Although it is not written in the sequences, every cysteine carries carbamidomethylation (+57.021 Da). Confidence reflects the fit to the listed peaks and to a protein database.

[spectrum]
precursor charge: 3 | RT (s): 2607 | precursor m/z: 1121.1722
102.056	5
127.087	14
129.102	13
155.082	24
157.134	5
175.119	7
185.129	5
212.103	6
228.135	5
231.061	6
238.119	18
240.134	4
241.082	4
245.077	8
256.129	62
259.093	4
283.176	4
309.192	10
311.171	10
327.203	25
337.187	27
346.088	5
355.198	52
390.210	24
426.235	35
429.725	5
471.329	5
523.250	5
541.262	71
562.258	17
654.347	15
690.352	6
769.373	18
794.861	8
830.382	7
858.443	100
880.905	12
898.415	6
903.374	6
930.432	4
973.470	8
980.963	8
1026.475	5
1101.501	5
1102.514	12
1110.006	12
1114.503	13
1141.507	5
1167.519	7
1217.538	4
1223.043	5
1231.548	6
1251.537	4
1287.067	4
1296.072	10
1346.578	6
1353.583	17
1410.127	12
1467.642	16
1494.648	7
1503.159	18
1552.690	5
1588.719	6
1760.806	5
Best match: (ac)-GGTVADLDEQDEETVTAGGKEDEDPAKGDQSR
How sure: 0.90
Modified residues: acetylation on the N-terminus | Elemental formula: C134H213N39O62 | Intensity explained: 44% | Bonds covered: 23 of 31 | From protein: SWI/SNF complex subunit SMARCC1 (SMARCC1, Q92922) | Protein positions: 402-433 | Organism: Homo sapiens | Residues whose order the peaks leave open: G1-T3, G18-K20, P25-A26, G28-D29, Q30-S31
Peak annotations: 102.06 is E immonium, 175.12 is y1, 241.08 is internal-EE-H2O, 245.08 is internal-DE, 259.09 is internal-EE, 390.21 is y3, 429.73 is y8++, 562.26 is y5, 690.35 is y6, 794.86 is y15++, 830.38 is y16++, 858.44 is y8, 880.91 is y17++, 930.43 is y18++, 973.47 is y9, 980.96 is y19++, 1101.50 is y21-NH3++, 1102.51 is y10, 1110.01 is y21++, 1167.52 is y22++, 1217.54 is y11, 1223.04 is y23-NH3++, 1231.55 is y23++, 1287.07 is y24-H2O++, 1296.07 is y24++, 1346.58 is y12, 1353.58 is y25++, 1410.13 is y26++, 1467.64 is y27++, 1494.65 is y28-NH3++, 1503.16 is y28++, 1552.69 is y29++, 1588.72 is y15, 1760.81 is y17

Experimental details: The sample was obtained from Homo sapiens. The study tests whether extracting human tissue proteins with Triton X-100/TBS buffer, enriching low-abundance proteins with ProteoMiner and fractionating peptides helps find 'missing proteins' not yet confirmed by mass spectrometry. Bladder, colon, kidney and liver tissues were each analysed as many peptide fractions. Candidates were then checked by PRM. The sample: material: bladder tissue; method: LC-MS/MS, Q Exactive HF. Proteins were subjected to digestion with trypsin. Fragmented by HCD.